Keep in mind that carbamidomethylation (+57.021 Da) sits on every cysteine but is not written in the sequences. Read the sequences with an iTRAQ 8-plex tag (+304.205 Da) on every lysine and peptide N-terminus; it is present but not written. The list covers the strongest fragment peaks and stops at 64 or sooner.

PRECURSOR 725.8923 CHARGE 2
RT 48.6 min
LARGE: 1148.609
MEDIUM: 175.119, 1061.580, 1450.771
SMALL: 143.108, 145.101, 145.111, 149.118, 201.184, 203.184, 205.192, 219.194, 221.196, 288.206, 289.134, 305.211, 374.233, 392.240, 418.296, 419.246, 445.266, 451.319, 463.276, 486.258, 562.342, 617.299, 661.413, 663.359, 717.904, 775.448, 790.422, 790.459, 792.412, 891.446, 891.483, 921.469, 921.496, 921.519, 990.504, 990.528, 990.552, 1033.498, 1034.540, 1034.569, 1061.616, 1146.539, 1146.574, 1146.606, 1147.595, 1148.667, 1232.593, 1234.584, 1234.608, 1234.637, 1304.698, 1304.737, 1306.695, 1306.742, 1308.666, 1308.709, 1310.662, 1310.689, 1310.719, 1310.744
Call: LEEVMQELR
Estimated confidence: 0.90
Mods: only the fixed ones
Calculated monoisotopic mass: 1449.7804 Da
Intensity explained: 9%
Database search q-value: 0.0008
Protein match: Coronin (CORO1B, A0ABI8A6A9)
Species: Felis catus
Measured neutral mass: 1449.770 Da
Stretches of unproven order: E2-V4, M5-Q6
Matched peaks: 175.119 y1 | 288.206 y2 | 305.211 tag ion | 418.296 b1 | 775.448 b4 | 1033.498 y8 | 1034.540 b6 | 1146.574 b7-NH3

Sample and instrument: The sample material stems from Felis catus. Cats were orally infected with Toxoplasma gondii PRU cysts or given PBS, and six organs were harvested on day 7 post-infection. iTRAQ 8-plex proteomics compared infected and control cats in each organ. Conditions of this sample: time: 7 days post-infection. Digestion protease: trypsin. Acquisition instrument: TripleTOF 5600.